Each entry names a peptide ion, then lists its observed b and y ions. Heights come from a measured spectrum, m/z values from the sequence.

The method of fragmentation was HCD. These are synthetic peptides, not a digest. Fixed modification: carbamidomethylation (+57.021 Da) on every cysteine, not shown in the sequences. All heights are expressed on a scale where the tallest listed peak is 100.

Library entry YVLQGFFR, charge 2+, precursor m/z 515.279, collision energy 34
175.119   33 "y1"
263.139   31 "b2"
376.223   3 "b3"
526.277   38 "y4"
654.336   39 "y5"
767.420   100 "y6"
866.488   11 "y7"

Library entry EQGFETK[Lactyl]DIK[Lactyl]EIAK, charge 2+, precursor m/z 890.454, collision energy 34
147.113   46 "y1"
218.150   62 "y2"
258.108   28 "b2"
315.130   28 "b3"
331.234   43 "y3"
460.277   54 "y4"
660.393   77 "y5"
773.477   45 "y6"
888.504   90 "y7"
1088.620   63 "y8"
1120.516   7 "b9"
1189.667   100 "y9"
1318.710   61 "y10"
1465.778   20 "y11"
1522.800   44 "y12"

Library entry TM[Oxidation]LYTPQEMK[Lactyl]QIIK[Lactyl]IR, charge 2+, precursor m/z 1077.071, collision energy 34
175.119   34 "y1"
249.090   48 "b2"
288.203   11 "y2"
362.174   33 "b3"
488.319   16 "y3"
525.238   8 "b4"
601.403   9 "y4"
714.487   8 "y5"
764.432   8 "y11^2+"
842.546   13 "y6"
1042.662   8 "y7"
1173.702   14 "y8"
1302.745   14 "y9"
1430.804   6 "y10"
1527.856   100 "y11"
1628.904   17 "y12"
1791.967   10 "y13"

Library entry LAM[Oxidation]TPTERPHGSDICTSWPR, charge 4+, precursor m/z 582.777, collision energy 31
136.589   4 "y2^2+"
175.119   36 "y1"
185.128   26 "b2"
272.172   58 "y2"
332.164   23 "b3"
433.212   13 "b4"
439.200   2 "y11^3+"
458.251   41 "y3"
470.554   9 "b13^3+"
517.740   11 "y8^2+"
545.283   59 "y4"
561.256   2 "y9^2+"
589.767   12 "y10^2+"
646.331   100 "y5"
647.814   5 "b12^2+"
658.296   1 "y11^2+"
705.328   56 "b13^2+"
715.326   18 "y18^3+"
761.870   25 "b14^2+"
919.445   2 "y7"
1028.964   12 "b18^2+"
1034.472   8 "y8"
1108.005   3 "y19^2+"
1150.567   3 "b10"
1178.526   2 "y10"
1409.648   5 "b13"

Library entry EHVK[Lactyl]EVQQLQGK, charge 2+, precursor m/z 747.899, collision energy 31
147.113   16 "y1"
204.134   47 "y2"
267.109   100 "b2"
332.193   31 "y3"
366.177   46 "b3"
445.277   15 "y4"
461.735   1 "b7^2+"
525.764   1 "b8^2+"
565.314   1 "y9^2+"
566.293   10 "b4"
573.336   12 "y5"
582.306   2 "b9^2+"
614.848   2 "y10^2+"
674.846   2 "b11^2+"
683.378   30 "y11^2+"
695.336   19 "b5"
701.394   19 "y6"
794.404   15 "b6"
800.462   24 "y7"
922.463   11 "b7"
929.505   23 "y8"
1050.521   11 "b8"
1129.621   37 "y9"
1163.605   7 "b9"
1228.690   29 "y10"

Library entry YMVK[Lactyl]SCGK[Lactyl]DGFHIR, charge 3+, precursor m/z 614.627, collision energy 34
175.119   62 "y1"
213.135   5 "y3^2+"
288.203   35 "y2"
295.111   71 "b2"
315.180   12 "y5^2+"
372.693   4 "y6^2+"
394.180   7 "b3"
425.262   47 "y3"
472.751   4 "y7^2+"
501.262   14 "y8^2+"
572.330   11 "y4"
594.296   5 "b4"
629.352   100 "y5"
744.379   94 "y6"
944.495   22 "y7"
1001.516   76 "y8"